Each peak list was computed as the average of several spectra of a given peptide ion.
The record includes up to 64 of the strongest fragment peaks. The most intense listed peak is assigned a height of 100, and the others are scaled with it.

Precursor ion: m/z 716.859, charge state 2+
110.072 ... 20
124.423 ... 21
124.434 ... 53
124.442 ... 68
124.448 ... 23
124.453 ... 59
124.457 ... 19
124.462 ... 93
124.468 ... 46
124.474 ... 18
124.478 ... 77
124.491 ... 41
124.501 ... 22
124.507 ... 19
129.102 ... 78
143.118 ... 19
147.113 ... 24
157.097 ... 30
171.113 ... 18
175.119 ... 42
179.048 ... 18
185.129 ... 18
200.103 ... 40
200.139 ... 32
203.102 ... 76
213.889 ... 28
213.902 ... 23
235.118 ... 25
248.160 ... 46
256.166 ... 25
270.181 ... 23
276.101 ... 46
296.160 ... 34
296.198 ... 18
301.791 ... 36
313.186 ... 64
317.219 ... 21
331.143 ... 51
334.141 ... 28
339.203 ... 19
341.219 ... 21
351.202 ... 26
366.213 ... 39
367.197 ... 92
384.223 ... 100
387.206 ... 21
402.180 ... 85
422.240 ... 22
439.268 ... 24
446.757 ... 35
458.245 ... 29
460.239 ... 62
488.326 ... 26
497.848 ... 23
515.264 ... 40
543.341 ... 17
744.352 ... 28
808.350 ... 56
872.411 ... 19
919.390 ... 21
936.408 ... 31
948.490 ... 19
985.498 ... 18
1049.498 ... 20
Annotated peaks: 129.102: a2 | 147.113: y1 | 157.097: b2 | 248.160: y2 | 270.181: b3 | 341.219: int LNL | 366.213: b4-18 | 367.197: b4-17 | 384.223: b4 | 460.239: y4 | 744.352: y7-64 | 808.350: y7 | 872.411: y8-64 | 936.408: y8 | 985.498: y9-64 | 1049.498: y9
Shortlist:
  GVLNLQSNM(ox)PDTK (confident, 99%)
Molecular formula: C59H101N17O22S | Intensity explained: 29% | Cleavages seen: 8 of 12 | Protein: Quinoprotein glucose dehydrogenase (gcd, P15877) | Protein positions: 317-329 | Organism: Escherichia coli

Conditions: Sampled organism(s): Escherichia coli. Which fragmentation method? HCD.